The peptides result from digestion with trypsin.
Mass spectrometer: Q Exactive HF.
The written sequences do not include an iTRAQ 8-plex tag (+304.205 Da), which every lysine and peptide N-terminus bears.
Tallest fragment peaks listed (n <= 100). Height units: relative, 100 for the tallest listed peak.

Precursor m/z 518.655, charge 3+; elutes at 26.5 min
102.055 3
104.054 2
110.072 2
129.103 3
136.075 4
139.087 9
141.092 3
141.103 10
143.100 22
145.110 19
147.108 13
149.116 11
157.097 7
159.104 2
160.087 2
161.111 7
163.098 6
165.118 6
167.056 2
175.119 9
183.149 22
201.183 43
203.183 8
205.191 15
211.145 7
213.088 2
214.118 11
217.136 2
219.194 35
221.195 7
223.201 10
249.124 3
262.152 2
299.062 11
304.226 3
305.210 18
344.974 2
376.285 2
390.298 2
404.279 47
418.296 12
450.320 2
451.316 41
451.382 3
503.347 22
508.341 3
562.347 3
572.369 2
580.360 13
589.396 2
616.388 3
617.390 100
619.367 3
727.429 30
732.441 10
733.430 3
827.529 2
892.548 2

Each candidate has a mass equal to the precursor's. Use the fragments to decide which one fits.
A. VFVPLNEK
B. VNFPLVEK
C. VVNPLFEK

C, which is VVNPLFEK. The number of matched b and y ions is 3 for A, 3 for B and 7 for C.

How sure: 99%
Annotation: E immonium = 102.055, int. PL-28 = 183.149, int. PL = 211.145, int. VN = 214.118, cleaved tag = 305.210, a1 = 376.285, b1 = 404.279, y1 = 451.316, b2 = 503.347, y2-18 = 562.347, y2 = 580.360, a3 = 589.396, b3 = 617.390, y3 = 727.429, b5 = 827.529